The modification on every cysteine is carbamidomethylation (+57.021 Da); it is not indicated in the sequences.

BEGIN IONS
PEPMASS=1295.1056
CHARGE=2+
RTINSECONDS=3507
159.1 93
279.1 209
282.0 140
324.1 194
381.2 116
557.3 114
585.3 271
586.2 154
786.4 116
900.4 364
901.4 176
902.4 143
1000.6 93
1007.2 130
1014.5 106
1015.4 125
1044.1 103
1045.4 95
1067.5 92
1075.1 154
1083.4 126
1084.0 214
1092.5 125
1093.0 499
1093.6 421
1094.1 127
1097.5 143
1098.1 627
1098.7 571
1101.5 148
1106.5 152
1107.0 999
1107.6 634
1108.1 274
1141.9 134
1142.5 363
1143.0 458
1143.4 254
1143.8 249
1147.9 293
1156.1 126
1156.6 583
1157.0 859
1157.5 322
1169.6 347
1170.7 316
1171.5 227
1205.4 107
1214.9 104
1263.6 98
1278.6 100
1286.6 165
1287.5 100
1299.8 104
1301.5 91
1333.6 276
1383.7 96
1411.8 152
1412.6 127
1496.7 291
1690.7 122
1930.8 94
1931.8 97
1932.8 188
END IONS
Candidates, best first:
  ISRVEAEDLGVYYCFQGSHVPY 0.55
Fragment assignments: 1107.0 [b19 2+], 900.4 [b8], 1169.6 [b11], 1170.7 [b11 isotope], 585.3 [b5], 279.1 [y2], 901.4 [b8 isotope], 1156.1 [b20 2+], 557.3 [a5], 1931.8 [b16 isotope], 1930.8 [b16], 1067.5 [y18 2+]

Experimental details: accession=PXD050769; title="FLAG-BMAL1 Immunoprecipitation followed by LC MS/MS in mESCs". Taxon: Mus musculus. Conditions of this sample: strain: JM8 embryonic stem cells; material: nuclear extract; treatment: anti-FLAG immunoprecipitation; extract: anti-FLAG pull-down, on-bead tryptic digest. Protease for the digest: trypsin. Measured on LTQ Orbitrap (HCD). Fragments were measured at unit resolution, so match them within 0.5 m/z.